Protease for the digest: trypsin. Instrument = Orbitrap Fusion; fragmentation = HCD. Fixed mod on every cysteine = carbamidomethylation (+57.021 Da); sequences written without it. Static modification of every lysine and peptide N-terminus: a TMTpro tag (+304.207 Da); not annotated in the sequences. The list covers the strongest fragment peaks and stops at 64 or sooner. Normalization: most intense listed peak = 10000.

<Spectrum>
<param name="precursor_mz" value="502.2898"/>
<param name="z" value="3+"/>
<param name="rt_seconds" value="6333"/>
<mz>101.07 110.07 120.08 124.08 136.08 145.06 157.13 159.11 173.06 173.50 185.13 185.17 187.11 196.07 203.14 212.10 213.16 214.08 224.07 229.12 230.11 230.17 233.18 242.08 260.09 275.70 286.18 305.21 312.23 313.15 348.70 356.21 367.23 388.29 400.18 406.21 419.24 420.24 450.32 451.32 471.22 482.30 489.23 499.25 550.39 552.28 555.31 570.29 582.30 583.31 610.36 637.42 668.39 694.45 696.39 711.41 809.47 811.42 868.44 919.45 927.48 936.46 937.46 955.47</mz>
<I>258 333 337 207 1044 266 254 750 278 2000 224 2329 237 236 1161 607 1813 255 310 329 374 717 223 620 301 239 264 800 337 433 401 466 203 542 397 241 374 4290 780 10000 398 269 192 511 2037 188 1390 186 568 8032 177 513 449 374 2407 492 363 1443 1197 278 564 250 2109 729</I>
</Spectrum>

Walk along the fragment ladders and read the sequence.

Precursor at m/z 502.2898 and 3+, hence neutral mass 1503.848 Da.

y series, reading in from the C-terminus, initial value water plus a proton (19.018):
y1 451.32: +432.30 = K(+304.21)
y2 550.39: +99.07 = V
y3 637.42: +87.03 = S
y4 694.45: +57.03 = G
y5 809.47: +115.02 = D
From the end of the y ladder to the whole peptide (MH+): 695.38 = a gap of unknown composition

From the N-terminus, the b series, with one proton (1.007) as its origin:
b1 420.24: +419.23 = D with the terminal +304.21
b2 583.31: +163.07 = Y
b3 696.39: +113.08 = L/I
b4 811.42: +115.03 = D
b5 868.44: +57.02 = G
b6 955.47: +87.03 = S
Taking water and the last b ion from MH+ leaves 531.37 = a gap, perhaps K(+304.21) + V

We match the spectrum to DYLDGSVK, calculated mass 1503.843 Da. These steps cannot tell L from I.

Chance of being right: 99%
Peak annotations: {"Imm-Y": 136.08, "internal-GS": 145.06, "internal-SV-28": 159.11, "internal-DG": 173.06, "internal-SV": 187.11, "internal-LD": 229.12, "internal-DGS-18": 242.08, "internal-DGS": 260.09, "y2^2": 275.70, "cleaved tag": 305.21, "b1": 420.24, "y1": 451.32, "y2": 550.39, "a2": 555.31, "b2": 583.31, "y3": 637.42, "a3": 668.39, "y4": 694.45, "b3": 696.39, "y5": 809.47, "b4": 811.42, "b5": 868.44, "a6": 927.48, "b6-18": 937.46, "b6": 955.47}